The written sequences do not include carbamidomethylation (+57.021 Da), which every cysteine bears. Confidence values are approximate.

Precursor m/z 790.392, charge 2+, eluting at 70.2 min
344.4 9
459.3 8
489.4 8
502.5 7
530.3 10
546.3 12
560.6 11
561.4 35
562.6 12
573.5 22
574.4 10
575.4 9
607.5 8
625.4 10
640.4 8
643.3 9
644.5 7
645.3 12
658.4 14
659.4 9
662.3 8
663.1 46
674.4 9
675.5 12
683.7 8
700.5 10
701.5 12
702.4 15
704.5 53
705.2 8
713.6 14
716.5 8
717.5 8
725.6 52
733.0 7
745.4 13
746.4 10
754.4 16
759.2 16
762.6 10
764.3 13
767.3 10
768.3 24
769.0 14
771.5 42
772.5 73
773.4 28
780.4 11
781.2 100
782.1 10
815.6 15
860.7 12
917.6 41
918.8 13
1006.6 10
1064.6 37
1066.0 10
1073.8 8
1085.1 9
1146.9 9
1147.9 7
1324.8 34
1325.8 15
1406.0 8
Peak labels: y4 at 546.3, y6 +AV at 716.5, y8 +GS at 860.7, y9 +G at 917.6, y9^2 at 459.3, y10 +F at 1064.6, y12 +PY at 1324.8, y13^2 +T at 713.6, b14 at 1406.0, y13-H2O^2 at 704.5, y14-H2O^2 at 733.0, b7-H2O at 702.4, y5 or b6-H2O at 645.3, y12^2 or b6 at 663.1, p-H2O^2 at 781.2, y12+i at 1325.8
Peptide: PGTPYFGGSAVELER, confident, 99%
Mods: none
Elemental formula: C71H106N18O23
Organism: Myxococcus xanthus
Neutral mass: 1578.769 Da

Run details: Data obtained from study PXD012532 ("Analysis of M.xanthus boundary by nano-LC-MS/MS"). The biological source of the sample is Myxococcus xanthus DK 1622. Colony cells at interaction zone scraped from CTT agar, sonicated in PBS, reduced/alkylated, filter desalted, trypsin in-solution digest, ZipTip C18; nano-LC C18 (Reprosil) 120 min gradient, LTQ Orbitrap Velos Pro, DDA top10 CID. The sample: strain: DK1622; material: colony cells from interaction zone; medium: CTT agar (1.5%); pairing: wild type with wild type (non-boundary); genotype: wild type. The digest was prepared with trypsin. The peptide ions were fragmented by CID; the mass spectrometer was LTQ Orbitrap Velos. Fragment masses are of low resolution, good to about 0.5 m/z.